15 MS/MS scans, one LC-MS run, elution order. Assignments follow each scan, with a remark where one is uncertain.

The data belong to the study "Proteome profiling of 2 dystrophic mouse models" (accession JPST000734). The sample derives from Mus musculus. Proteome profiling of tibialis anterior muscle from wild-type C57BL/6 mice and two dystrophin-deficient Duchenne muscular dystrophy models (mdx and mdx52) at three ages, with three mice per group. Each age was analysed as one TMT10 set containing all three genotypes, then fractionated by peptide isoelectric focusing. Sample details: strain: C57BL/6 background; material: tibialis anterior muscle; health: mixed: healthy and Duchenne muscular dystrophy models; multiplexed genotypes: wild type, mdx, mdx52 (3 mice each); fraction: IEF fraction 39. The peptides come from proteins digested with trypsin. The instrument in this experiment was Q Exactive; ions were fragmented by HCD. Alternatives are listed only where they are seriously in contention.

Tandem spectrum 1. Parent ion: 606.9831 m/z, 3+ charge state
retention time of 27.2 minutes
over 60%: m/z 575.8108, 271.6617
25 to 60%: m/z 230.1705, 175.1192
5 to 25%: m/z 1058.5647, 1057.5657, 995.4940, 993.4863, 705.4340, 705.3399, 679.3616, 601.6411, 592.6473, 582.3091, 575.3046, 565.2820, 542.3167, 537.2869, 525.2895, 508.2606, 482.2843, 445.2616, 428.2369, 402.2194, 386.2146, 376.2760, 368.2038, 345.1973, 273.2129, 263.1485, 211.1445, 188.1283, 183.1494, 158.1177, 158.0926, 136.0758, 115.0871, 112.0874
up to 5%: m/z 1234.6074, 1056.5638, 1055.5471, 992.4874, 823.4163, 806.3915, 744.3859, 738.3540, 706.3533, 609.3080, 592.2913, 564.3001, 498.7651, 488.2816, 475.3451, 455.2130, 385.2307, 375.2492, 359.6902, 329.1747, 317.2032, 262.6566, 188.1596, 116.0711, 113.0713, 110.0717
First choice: [TMT6plex]-DGYRTPLEDPNRR isolated at M+1
How sure: high, 90%
Peak labels: y1 175.12, y3 445.26, y4 542.32, y4++ 271.66, y5++ 329.17, y8++ 498.77, b1 345.20, b2 402.22, b3 565.28, y1-NH3 158.09, y3-NH3 428.24, y4-NH3 525.29, y4-NH3++ 263.15, a1 317.20, a3 537.29, int PNR 368.20, int PLED 455.21, immonium R-NH3 112.09, immonium Y 136.08, intact tag 230.17

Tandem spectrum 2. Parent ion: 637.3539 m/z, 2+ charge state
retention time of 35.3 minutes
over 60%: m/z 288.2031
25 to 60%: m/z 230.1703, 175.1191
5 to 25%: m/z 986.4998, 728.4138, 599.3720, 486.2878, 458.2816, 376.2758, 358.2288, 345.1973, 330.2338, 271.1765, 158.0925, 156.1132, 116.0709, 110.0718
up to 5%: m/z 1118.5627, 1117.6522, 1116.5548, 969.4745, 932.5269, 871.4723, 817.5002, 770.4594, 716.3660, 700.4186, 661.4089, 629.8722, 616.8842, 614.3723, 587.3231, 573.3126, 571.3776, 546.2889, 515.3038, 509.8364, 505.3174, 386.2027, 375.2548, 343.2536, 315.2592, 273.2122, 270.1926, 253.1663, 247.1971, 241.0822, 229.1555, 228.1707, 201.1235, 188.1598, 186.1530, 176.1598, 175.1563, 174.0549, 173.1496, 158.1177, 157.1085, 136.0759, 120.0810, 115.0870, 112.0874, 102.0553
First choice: [TMT6plex]-QQLEE[Methyl]DLR
How sure: high, 90%
Peak labels: y1 175.12, y2 288.20, y4 546.29, b1 358.23, b2 486.29, b3 599.37, b4 728.41, b5 871.47, b6 986.50, y1-H2O 157.11, y1-NH3 158.09, y2-H2O 270.19, y2-NH3 271.18, y3-NH3 386.20, b6-NH3 969.47, a1 330.23, a3 571.38, a4 700.42, immonium E 102.06, immonium R-NH3 112.09, intact tag 230.17

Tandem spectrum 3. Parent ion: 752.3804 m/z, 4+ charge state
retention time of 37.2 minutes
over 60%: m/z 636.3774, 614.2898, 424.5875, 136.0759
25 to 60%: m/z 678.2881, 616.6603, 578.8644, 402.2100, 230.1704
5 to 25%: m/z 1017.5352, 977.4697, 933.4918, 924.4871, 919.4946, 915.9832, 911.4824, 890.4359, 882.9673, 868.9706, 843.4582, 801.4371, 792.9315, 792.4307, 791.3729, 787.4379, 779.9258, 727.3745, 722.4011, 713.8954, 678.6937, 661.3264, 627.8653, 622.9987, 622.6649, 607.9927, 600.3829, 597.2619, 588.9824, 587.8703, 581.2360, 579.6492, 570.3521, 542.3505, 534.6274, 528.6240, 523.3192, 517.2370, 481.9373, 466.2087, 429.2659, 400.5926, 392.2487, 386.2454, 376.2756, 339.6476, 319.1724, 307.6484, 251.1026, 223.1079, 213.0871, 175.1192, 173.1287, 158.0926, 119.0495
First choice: [TMT6plex]-K[TMT6plex]ANIRDN[Deamidated]GDGTYTVSYLPDM[Oxidation]SGR isolated at M+1
How sure: moderate, 75%
Close rivals: something unlisted (very low, 25%)
Peak labels: y1 175.12, y3 319.17, y4 466.21, y5 581.24, y6 678.29, y6++ 339.65, y7 791.37, b6++ 578.86, b6+++ 386.25, b7++ 636.38, b7+++ 424.59, b9++ 722.40, b9+++ 481.94, b11++ 801.44, b11+++ 534.63, b12++ 882.97, b12+++ 588.98, b13++ 933.49, b13+++ 622.66, y1-NH3 158.09, y4-CH4SO 402.21, y5-CH4SO 517.24, y6-CH4SO 614.29, y6-CH4SO++ 307.65, y7-CH4SO 727.37, y8-CH4SO 890.44, y9-CH4SO 977.47, b6-NH3++ 570.35, b7-NH3++ 627.87, b9-NH3++ 713.90, b11-H2O++ 792.43, b13-H2O++ 924.49, b15-H2O++ 1017.54, int PD 213.09, int SY-CO 223.11, int SY 251.10, immonium Y 136.08, intact tag 230.17, b13+++ 13C 623.00, b11-H2O++ 13C 792.93

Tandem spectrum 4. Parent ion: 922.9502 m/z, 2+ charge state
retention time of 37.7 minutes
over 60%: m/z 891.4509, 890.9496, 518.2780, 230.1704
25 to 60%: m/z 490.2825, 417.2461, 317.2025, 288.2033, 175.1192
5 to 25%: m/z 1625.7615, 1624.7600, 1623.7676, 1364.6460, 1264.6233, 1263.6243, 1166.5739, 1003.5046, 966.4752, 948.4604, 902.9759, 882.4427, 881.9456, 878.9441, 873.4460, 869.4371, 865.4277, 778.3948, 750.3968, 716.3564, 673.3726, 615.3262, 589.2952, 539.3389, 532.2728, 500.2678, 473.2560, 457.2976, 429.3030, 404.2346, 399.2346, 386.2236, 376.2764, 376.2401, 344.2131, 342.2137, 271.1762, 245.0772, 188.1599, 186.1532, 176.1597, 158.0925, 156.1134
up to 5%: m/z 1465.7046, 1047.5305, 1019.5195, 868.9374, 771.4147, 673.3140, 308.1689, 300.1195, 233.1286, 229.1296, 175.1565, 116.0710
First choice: [TMT6plex]-SSNPYSTVTM[Oxidation]DELR
How sure: very high, 99%
Peak labels: y1 175.12, y2 288.20, y3 417.25, y4 532.27, b1 317.20, b2 404.23, b3 518.28, b4 615.33, b5 778.39, b6 865.43, b7 966.48, y1-NH3 158.09, y2-NH3 271.18, y3-H2O 399.23, y6-CH4SO 716.36, y9-CH4SO 1003.50, y10-CH4SO 1166.57, y11-CH4SO 1263.62, b2-H2O 386.22, b3-H2O 500.27, b7-H2O 948.46, b8-H2O 1047.53, b11-CH4SO 1364.65, a2 376.24, a3 490.28, a5 750.40, prec-CH4SO++ 890.95, int DE 245.08, intact tag 230.17, prec-CH4SO++ 13C 891.45, y11-CH4SO 13C 1264.62

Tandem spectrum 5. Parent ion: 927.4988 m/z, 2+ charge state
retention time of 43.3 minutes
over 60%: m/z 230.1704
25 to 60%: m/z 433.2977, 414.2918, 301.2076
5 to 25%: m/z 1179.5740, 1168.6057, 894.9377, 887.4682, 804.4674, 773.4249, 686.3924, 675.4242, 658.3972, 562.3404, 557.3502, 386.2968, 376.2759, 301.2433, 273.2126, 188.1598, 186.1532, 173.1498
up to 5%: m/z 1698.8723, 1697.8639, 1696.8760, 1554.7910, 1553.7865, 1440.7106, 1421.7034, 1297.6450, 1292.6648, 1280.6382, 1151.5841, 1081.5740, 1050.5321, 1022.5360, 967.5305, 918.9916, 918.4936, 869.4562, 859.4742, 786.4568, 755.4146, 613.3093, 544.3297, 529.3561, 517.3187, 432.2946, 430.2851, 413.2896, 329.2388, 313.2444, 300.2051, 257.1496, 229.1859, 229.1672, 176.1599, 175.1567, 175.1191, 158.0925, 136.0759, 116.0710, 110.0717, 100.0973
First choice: [TMT6plex]-ALE[Methyl]ESNYELEGK[TMT6plex]
How sure: high, 90%
Peak labels: y1 376.28, y2 433.30, y3 562.34, y4 675.42, y5 804.47, y6 967.53, y7 1081.57, y8 1168.61, y9 1297.65, y10 1440.71, y11 1553.79, b1 301.21, b2 414.29, b3 557.35, b4 686.39, b5 773.42, b6 887.47, b7 1050.53, b8 1179.57, b9 1292.66, b10 1421.70, y3-H2O 544.33, y4-NH3 658.40, y5-H2O 786.46, y8-NH3 1151.58, b5-H2O 755.41, b6-H2O 869.46, a1 273.21, a2 386.30, a3 529.36, a6 859.47, a7 1022.54, prec-H2O++ 918.49, prec-NH3++ 918.99, int LE[Methyl] 257.15, immonium Y 136.08, intact tag 230.17, y11 13C 1554.79

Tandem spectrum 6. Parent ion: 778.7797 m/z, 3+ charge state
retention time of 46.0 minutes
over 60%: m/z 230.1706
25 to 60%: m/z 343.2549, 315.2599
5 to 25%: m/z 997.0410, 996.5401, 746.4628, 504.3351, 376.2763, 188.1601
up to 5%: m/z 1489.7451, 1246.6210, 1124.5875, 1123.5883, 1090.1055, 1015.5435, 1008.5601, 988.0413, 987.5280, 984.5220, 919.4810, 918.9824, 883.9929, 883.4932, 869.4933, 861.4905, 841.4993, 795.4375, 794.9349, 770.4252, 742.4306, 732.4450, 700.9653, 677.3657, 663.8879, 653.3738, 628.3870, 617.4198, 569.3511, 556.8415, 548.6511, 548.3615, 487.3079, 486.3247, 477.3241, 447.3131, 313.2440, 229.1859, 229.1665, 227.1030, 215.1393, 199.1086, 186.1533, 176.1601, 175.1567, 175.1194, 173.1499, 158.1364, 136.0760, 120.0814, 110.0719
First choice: unknown

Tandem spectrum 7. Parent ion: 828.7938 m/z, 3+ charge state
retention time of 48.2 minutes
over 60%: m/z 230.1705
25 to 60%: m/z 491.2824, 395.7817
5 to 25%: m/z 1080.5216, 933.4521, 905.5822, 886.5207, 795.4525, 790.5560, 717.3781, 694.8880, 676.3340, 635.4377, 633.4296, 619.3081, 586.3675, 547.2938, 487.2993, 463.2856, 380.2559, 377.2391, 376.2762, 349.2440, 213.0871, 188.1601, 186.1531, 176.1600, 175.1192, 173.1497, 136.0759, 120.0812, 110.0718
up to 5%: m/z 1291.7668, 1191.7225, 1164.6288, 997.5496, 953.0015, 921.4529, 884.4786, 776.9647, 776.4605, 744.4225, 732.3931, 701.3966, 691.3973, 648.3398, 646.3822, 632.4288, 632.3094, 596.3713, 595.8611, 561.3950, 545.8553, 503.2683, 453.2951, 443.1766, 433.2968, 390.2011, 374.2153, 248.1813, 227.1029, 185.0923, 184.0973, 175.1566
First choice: [TMT6plex]-FNPETDFLTGK[Succinyl]DGK[TMT6plex]K[TMT6plex]
How sure: high, 85%
Close rivals: something unlisted (very low, 15%)
Peak labels: y1 376.28, y3 790.56, y3++ 395.78, y4 905.58, y4++ 453.30, y6++ 595.86, y7 1291.77, y7++ 646.38, y9++ 776.46, y13++ 997.55, b1 377.24, b2 491.28, b4 717.38, b6 933.45, b7 1080.52, a1 349.24, a2 463.29, int PE 227.10, int PETD 443.18, immonium F 120.08, intact tag 230.17, y9++ 13C 776.96

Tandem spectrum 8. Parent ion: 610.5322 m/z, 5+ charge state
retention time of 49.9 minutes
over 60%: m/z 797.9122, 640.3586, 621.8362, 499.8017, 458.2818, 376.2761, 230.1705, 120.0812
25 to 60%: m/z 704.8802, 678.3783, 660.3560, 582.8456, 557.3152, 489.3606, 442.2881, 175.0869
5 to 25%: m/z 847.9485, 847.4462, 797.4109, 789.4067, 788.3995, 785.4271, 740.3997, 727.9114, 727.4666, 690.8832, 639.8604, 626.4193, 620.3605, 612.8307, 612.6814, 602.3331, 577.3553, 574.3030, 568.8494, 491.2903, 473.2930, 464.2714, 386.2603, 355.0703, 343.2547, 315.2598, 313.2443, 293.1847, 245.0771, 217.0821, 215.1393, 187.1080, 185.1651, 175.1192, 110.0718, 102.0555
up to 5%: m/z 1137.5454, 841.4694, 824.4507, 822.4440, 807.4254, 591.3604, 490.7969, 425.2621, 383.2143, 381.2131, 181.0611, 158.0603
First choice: [TMT6plex]-IDW[Oxidation]FK[TMT6plex]DEADVLEDDRTHIK[TMT6plex]
How sure: high, 90%
Peak labels: y1 376.28, y2 489.36, y3 626.42, y4 727.47, y5++ 442.29, y6++ 499.80, y7++ 557.32, y8++ 621.84, y9++ 678.38, y10++ 727.91, y11++ 785.43, b1 343.25, b2 458.28, b3 660.36, b4 807.43, b5++ 582.85, b6++ 640.36, b7++ 704.88, b8++ 740.40, b9++ 797.91, b10++ 847.45, y6-H2O++ 490.80, y6-NH3++ 491.29, y8-H2O++ 612.83, b4-H2O 789.41, a1 315.26, int DE-CO 217.08, int DE 245.08, int K[TMT6plex]D 473.29, int K[TMT6plex]DE 602.33, int FK[TMT6plex]D 620.36, immonium E 102.06, immonium H 110.07, immonium F 120.08, intact tag 230.17, b10++ 13C 847.95

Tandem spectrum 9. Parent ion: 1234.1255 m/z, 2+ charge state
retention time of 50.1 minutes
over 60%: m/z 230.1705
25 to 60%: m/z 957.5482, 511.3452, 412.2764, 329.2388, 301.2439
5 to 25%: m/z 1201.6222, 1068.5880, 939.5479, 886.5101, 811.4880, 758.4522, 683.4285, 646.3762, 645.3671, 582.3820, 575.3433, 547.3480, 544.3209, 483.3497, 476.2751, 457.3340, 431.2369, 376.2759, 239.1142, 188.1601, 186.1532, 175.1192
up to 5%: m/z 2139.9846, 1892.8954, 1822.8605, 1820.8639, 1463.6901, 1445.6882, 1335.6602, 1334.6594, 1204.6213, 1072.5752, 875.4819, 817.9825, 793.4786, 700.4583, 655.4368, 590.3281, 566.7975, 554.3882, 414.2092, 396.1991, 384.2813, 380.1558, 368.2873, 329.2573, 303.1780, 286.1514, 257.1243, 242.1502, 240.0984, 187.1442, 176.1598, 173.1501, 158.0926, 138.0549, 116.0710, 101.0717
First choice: [TMT6plex]-VM[Oxidation]VATQQEMMDAQLTLQQR isolated at M+1
How sure: very high, 99%
Peak labels: y1 175.12, y2 303.18, y3 431.24, y4 544.32, y5 645.37, y6 758.45, y7 886.51, y8 957.55, y9 1072.58, y11 1334.66, y12 1463.69, y15 1820.86, b1 329.24, b2 476.28, b3 575.34, b4 646.38, b6 875.48, y1-NH3 158.09, y2-NH3 286.15, y3-NH3 414.21, y12-H2O 1445.69, b2-CH4SO 412.28, b3-CH4SO 511.35, b4-CH4SO 582.38, b5-CH4SO 683.43, b6-CH4SO 811.49, b7-CH4SO 939.55, b8-CH4SO 1068.59, a1 301.24, a3 547.35, prec-CH4SO++ 1201.62, int QL 242.15, int QQ 257.12, immonium Q 101.07, intact tag 230.17, y11 13C 1335.66

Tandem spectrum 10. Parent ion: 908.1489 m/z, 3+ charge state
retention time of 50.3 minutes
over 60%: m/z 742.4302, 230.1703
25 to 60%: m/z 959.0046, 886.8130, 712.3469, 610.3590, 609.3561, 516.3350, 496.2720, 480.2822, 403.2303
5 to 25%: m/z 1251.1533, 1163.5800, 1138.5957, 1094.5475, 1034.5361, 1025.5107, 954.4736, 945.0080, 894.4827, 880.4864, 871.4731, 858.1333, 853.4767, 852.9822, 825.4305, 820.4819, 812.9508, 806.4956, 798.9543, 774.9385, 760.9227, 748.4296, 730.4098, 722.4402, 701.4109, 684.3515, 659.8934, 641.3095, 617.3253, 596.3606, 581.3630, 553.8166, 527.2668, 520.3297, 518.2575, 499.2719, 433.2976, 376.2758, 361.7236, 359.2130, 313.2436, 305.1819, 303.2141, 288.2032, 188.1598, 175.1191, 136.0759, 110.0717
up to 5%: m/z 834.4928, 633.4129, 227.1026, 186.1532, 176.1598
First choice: [TMT6plex]-N[Ammonia-loss]AENAIEALK[TMT6plex]EYEPEM[Oxidation]GK[TMT6plex]
How sure: moderate, 65%
Close rivals: something unlisted (very low, 35%)
Peak labels: y1 376.28, y2 433.30, b3 527.27, b4 641.31, b5 712.35, b6 825.43, b7 954.47, b8 1025.51, b9 1138.60, b10++ 748.43, b11++ 812.95, b12++ 894.48, b13++ 959.00, y3-CH4SO 516.34, y5-CH4SO 742.43, y6-CH4SO 871.47, y7-CH4SO 1034.54, y8-CH4SO 1163.58, a3 499.27, a5 684.35, prec-CH4SO+++ 886.81, immonium Y 136.08, intact tag 230.17

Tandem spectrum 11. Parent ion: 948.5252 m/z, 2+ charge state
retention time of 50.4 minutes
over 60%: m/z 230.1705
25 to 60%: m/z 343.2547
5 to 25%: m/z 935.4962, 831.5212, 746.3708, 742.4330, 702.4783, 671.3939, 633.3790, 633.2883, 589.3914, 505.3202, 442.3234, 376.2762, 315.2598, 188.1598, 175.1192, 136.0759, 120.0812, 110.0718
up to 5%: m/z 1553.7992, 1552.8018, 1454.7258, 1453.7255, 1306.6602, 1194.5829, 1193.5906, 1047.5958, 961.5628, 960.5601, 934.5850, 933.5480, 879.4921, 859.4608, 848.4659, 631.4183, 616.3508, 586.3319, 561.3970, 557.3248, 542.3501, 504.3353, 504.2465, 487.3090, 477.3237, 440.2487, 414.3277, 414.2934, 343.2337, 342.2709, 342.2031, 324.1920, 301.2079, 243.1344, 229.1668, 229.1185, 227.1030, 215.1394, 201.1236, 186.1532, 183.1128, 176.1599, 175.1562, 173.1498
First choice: [TMT6plex]-IVFLEESSQQEK[TMT6plex] isolated at M+1
How sure: high, 90%
Peak labels: y1 376.28, y2 505.32, y3 633.38, y5 848.47, y6 935.50, y8 1193.59, y9 1306.66, y10 1453.73, y11 1552.80, b1 343.25, b2 442.32, b3 589.39, b4 702.48, b5 831.52, b6 960.56, b7 1047.60, y2-H2O 487.31, y3-NH3 616.35, a1 315.26, a2 414.33, a3 561.40, int LE-CO 215.14, int LE 243.13, immonium F 120.08, intact tag 230.17, b6 13C 961.56, y10 13C 1454.73, y11 13C 1553.80

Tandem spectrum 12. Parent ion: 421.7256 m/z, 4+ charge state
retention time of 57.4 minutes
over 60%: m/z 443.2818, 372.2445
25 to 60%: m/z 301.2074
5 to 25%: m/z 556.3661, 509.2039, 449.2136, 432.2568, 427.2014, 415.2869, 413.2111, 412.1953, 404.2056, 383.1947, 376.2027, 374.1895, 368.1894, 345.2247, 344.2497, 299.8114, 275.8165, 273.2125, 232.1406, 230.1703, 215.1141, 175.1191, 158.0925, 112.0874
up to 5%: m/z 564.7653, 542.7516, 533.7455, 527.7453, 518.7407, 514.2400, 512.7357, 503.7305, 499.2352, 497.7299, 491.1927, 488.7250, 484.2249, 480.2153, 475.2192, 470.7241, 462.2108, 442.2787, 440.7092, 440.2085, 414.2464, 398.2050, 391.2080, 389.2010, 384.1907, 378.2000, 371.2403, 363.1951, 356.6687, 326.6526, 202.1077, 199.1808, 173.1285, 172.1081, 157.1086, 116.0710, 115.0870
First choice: [TMT6plex]-AAAITSDLLESLGR + a calcium ion in place of two protons (+37.947 Da) (site open)
How sure: high, 90%
Peak labels: y1 175.12, y2 232.14, y3 345.22, y4 432.26, y6++ 356.67, y7++ 413.21, y8++ 470.72, y9++ 514.24, y10++ 564.77, b1 301.21, b2 372.24, b3 443.28, b4 556.37, y1-H2O 157.11, y1-NH3 158.09, y2-NH3 215.11, y4-H2O 414.25, y7-H2O++ 404.21, y8-NH3++ 462.21, a1 273.21, a2 344.25, a3 415.29, immonium R-NH3 112.09, intact tag 230.17

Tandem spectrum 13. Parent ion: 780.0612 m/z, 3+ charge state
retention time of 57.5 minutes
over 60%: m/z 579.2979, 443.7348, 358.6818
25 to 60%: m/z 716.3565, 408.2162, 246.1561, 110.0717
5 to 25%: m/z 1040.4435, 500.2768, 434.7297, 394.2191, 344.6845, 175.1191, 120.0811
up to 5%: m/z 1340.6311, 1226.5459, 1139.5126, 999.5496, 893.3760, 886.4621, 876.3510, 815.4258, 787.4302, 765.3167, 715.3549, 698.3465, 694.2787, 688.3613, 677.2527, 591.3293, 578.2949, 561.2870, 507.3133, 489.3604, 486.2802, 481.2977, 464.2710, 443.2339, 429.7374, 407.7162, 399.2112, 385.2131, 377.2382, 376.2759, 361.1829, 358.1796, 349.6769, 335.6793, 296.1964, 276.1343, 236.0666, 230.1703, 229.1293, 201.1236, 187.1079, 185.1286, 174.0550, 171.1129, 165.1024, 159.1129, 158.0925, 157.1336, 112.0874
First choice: [TMT6plex]-FSDHVALLSVFQAW[Dioxidation]DDAR
How sure: high, 90%
Peak labels: y1 175.12, y2 246.16, y3 361.18, y5 694.28, y6 765.32, y7 893.38, y8 1040.44, y9 1139.51, y10 1226.55, b1 377.24, b2 464.27, b3 579.30, b4 716.36, b4++ 358.68, b5 815.43, b5++ 408.22, b6 886.46, b6++ 443.73, b7 999.55, b7++ 500.28, b12++ 787.43, y1-NH3 158.09, y2-NH3 229.13, y5-NH3 677.25, y7-NH3 876.35, b3-H2O 561.29, b4-H2O 698.35, b4-H2O++ 349.68, b5-H2O++ 399.21, b6-H2O++ 434.73, b9-H2O++ 591.33, a4 688.36, int AL-CO 157.13, int SV-CO 159.11, int VA 171.11, int AL 185.13, int SV 187.11, int LS 201.12, int FQ 276.13, immonium H 110.07, immonium R-NH3 112.09, immonium F 120.08, intact tag 230.17

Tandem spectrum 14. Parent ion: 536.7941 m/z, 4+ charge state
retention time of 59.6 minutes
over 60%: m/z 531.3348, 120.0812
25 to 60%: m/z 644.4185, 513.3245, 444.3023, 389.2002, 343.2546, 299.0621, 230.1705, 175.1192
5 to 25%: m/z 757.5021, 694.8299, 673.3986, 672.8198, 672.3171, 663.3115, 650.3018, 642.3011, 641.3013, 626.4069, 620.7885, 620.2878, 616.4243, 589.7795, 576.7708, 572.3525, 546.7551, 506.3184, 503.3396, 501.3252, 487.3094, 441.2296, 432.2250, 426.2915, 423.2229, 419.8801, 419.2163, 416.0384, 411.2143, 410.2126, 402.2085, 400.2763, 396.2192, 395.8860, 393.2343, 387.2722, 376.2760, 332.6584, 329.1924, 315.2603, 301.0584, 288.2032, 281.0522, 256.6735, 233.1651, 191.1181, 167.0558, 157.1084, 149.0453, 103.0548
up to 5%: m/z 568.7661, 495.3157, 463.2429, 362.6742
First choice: [TMT6plex]-LTSIIFAEDITTGQVLR + a calcium ion in place of two protons (+37.947 Da) (site open)
How sure: high, 90%
Peak labels: y1 175.12, y2 288.20, y3 387.27, y5 572.35, y6 673.40, b1 343.25, b2 444.30, b3 531.33, b4 644.42, b5 757.50, y1-H2O 157.11, b2-H2O 426.29, b3-H2O 513.32, b4-H2O 626.41, a1 315.26, a3 503.34, a4 616.42, immonium F 120.08, intact tag 230.17

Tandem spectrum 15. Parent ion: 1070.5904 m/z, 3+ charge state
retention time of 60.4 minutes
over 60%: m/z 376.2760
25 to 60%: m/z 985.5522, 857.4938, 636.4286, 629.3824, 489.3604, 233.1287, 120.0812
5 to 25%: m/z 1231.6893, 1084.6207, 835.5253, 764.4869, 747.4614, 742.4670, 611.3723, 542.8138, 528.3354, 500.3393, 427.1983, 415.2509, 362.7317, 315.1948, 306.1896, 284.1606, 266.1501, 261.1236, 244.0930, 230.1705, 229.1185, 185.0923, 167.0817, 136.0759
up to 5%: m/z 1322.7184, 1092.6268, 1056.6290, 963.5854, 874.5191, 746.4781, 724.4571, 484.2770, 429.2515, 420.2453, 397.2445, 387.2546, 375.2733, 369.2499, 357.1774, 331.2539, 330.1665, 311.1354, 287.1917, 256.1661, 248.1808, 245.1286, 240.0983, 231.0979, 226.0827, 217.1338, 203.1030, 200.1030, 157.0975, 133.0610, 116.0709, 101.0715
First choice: [TMT6plex]-GQLTIDQVFPYPSVLSE[Methyl]EQAQFLK[TMT6plex]
How sure: high, 85%
Close rivals: something unlisted (very low, 15%)
Peak labels: y1 376.28, y2 489.36, y3 636.43, y4 764.49, y5 835.53, y6 963.59, y7 1092.63, y9 1322.72, b1 287.19, b2 415.25, b3 528.34, b4 629.38, b5 742.47, b6 857.49, b7 985.55, b8 1084.62, b9 1231.69, y4-H2O 746.48, y4-NH3 747.46, b2-H2O 397.24, b4-H2O 611.37, b5-H2O 724.46, a2 387.25, a3 500.34, a8 1056.63, int PS-CO 157.10, int PS-H2O 167.08, int PS 185.09, int QA 200.10, int SE[Methyl]-CO 203.10, int FP-CO 217.13, int ID 229.12, int SE[Methyl] 231.10, int PY-CO 233.13, int DQ 244.09, int FP 245.13, int PY 261.12, int PSV-H2O 266.15, int PSV 284.16, int TID 330.17, int IDQ 357.18, int PSVLS 484.28, immonium Q 101.07, immonium F 120.08, immonium Y 136.08, intact tag 230.17